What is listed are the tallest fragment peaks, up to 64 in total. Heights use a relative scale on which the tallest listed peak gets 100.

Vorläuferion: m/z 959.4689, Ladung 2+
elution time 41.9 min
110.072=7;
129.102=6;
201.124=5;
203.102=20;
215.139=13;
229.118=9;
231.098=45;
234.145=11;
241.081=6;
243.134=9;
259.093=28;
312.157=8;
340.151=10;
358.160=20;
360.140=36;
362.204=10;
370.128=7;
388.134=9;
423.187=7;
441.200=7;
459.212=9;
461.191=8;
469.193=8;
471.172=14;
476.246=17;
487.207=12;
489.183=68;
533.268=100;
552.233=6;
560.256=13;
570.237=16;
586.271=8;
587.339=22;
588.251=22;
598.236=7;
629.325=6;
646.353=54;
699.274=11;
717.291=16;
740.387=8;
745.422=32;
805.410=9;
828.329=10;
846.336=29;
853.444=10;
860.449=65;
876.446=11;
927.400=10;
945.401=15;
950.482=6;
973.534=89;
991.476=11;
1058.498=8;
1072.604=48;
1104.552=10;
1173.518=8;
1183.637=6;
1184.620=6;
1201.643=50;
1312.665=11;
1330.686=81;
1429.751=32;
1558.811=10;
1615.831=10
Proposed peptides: {"TEEEVEEVLDVIGNQSK": 0.99}
Modified residues: none; Chemical formula: C80H132N20O34; Calculated monoisotopic mass: 1916.9215 Da; Precursor neutral mass: 1916.923 Da
Identified fragments: 129.102 (y(1)-18), 201.124 (int(EV-28)), 203.102 (a(2)), 229.118 (int(EV)), 231.098 (b(2)), 234.145 (y(2)), 241.081 (int(EE-18)), 259.093 (int(EE)), 340.151 (int(EEV-18)), 358.160 (int(EEV)), 360.140 (b(3)), 362.204 (y(3)), 370.128 (int(EEE-18)), 388.134 (int(EEE)), 461.191 (a(4)), 471.172 (b(4)-18), 476.246 (y(4)), 487.207 (int(EEEV)), 489.183 (b(4)), 533.268 (y(5)), 560.256 (a(5)), 570.237 (b(5)-18), 588.251 (b(5)), 629.325 (y(6)-17), 646.353 (y(6)), 717.291 (b(6)), 745.422 (y(7)), 828.329 (b(7)-18), 846.336 (b(7)), 860.449 (y(8)), 927.400 (b(8)-18), 945.401 (b(8)), 973.534 (y(9)), 1058.498 (b(9)), 1072.604 (y(10)), 1173.518 (b(10)), 1183.637 (y(11)-18), 1184.620 (y(11)-17), 1201.643 (y(11)), 1312.665 (y(12)-18), 1330.686 (y(12)), 1429.751 (y(13)), 1558.811 (y(14))

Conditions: Species listed for the study: Cellulophaga lytica and Pseudosulfitobacter pseudonitzschiae. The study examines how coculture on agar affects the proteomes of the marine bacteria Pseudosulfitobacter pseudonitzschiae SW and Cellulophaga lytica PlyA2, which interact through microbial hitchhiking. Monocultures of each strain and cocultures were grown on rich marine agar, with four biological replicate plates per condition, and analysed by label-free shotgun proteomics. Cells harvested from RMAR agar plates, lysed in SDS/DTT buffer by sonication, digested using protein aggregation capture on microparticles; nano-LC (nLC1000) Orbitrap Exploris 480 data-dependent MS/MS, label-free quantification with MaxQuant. Proteins were cut into peptides with trypsin. MS instrument: Orbitrap Exploris 480 | fragmentation: HCD.